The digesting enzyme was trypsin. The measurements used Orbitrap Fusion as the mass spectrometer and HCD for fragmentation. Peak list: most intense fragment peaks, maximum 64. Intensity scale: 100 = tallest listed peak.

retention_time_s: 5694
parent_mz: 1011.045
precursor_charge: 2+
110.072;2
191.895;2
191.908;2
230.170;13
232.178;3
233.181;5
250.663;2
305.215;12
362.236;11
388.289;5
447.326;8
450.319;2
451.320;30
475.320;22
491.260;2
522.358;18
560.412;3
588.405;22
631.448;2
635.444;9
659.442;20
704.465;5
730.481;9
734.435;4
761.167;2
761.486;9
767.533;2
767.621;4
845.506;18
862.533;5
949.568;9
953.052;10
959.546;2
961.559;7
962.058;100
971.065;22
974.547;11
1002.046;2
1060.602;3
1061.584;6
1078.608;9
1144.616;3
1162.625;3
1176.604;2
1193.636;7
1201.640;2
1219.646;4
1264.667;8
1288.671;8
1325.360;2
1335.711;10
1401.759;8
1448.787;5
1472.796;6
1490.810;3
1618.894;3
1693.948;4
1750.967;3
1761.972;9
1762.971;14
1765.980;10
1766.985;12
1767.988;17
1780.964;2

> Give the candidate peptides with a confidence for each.
- [TMTpro]-GILAADESTGS[Phospho]IAK[TMTpro], 0.99

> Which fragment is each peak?
y1 (451.320) | y2 (522.358) | y3 (635.444) | b1 (362.236) | b2 (475.320) | b3 (588.405) | b4 (659.442) | b5 (730.481) | b6 (845.506) | b7 (974.547) | b8 (1061.584) | b9 (1162.625) | b10 (1219.646) | y4-H3PO4 (704.465) | y5-H3PO4 (761.486) | y6-H3PO4 (862.533) | y7-H3PO4 (949.568) | y8-H3PO4 (1078.608) | y9-H3PO4 (1193.636) | y10-H3PO4 (1264.667) | y11-H3PO4 (1335.711) | y12-H3PO4 (1448.787) | b9-H2O (1144.616) | b10-H2O (1201.640) | b11-H3PO4 (1288.671) | b12-H3PO4 (1401.759) | b13-H3PO4 (1472.796) | a2 (447.326) | a3 (560.412) | a4 (631.448) | parent-H3PO4^2+ (962.058) | parent-H2O^2+ (1002.046) | whole tag (305.215)

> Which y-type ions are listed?
y1, y2 and y3.

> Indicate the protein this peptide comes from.
Fructose-bisphosphate aldolase A (Aldoa, P05064), residues 29 to 42 (shared; other genes: 1).

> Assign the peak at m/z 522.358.
m/z 522.358, ion y2, the last 2 residues (AK), charge 1+.